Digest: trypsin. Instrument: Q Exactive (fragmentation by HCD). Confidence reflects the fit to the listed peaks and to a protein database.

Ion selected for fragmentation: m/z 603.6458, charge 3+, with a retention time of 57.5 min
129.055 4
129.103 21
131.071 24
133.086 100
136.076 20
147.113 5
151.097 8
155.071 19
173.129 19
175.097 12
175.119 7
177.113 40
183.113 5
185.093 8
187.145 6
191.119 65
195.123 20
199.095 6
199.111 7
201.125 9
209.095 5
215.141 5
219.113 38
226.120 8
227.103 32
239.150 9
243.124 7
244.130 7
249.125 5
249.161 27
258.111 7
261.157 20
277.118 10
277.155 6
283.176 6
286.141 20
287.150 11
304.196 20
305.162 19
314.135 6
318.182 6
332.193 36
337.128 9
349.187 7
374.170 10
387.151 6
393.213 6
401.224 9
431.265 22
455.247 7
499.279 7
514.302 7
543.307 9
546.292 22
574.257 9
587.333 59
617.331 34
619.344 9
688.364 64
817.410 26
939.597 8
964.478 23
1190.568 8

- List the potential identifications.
  AFVTLSPEFEAADVANK
Match confidence: confident, 99%

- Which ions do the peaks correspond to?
  a2	191.119
y7	688.364
b2	219.113
y3	332.193
y6	617.331
y8	817.410
y9	964.478
y5	546.292
y4	431.265
y1-H2O	129.103
int. ADV	286.141
y2	261.157
int. PEF	374.170
b4-H2O	401.224
b6	619.344
y11	1190.568
int. AAD	258.111
y2-NH3	244.130
b5-H2O	514.302
int. EAAD	387.151
b3	318.182
int. SPE	314.135
y1	147.113

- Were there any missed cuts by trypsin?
  Zero.

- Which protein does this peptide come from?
  Large ribosomal subunit protein uL23 (rpl23a, Q54BQ3), residues 149 to 165.

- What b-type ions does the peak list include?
  b2, b3 and b6.